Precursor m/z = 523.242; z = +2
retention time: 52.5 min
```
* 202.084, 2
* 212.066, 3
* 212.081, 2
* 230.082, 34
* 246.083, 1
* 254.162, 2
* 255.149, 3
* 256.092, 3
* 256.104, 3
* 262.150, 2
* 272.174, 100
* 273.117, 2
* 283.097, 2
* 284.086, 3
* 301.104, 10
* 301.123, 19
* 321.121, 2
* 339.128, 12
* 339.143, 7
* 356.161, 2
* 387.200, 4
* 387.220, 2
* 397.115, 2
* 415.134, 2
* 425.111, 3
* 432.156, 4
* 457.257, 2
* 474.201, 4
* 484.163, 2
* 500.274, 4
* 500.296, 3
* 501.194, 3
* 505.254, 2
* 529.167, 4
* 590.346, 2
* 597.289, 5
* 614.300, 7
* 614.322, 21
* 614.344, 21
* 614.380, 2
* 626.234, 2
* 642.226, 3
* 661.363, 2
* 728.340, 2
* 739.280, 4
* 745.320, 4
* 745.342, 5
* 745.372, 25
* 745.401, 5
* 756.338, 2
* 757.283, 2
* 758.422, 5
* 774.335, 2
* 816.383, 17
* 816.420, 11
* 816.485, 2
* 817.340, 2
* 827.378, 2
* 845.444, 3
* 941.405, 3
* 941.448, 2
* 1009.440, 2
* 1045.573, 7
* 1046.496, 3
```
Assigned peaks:
  272.17 y_2 +PR
  387.20 y_3 +D
  500.27 y_4 +L
  614.32 y_5 +N
  745.37 y_6 +M
  816.42 y_7 +A
  230.08 b_2 +DN
  301.12 b_3 +A
  432.16 b_4 +M
  774.34 b_7 +NLD
  254.16 y_2-H2O
  255.15 y_2-NH3
  597.29 y_5-NH3
  728.34 y_6-NH3
  212.07 b_2-H2O
  283.10 b_3-H2O
  284.09 b_3-NH3
  415.13 b_4-NH3
  529.17 b_5-NH3
  757.28 b_7-NH3
  202.08 a_2
  273.12 a_3
  474.20 internal MNLD
Assignment: DNAMNLDPR
Probability correct: 0.99
Mods: none | Monoisotopic mass: 1044.4658 Da | From protein: Formate--tetrahydrofolate ligase (fhs, A5VHS9) | Location: 148-156 | Observed mass: 1044.469 Da

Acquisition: Experimental condition: organism: Lactobacillus reuteri; strain: ATCC 23272; material: cell pellet; time: 60 h growth; medium: MRS broth, anaerobic. Digestion was done with trypsin. Analysis was carried out on TripleTOF 5600.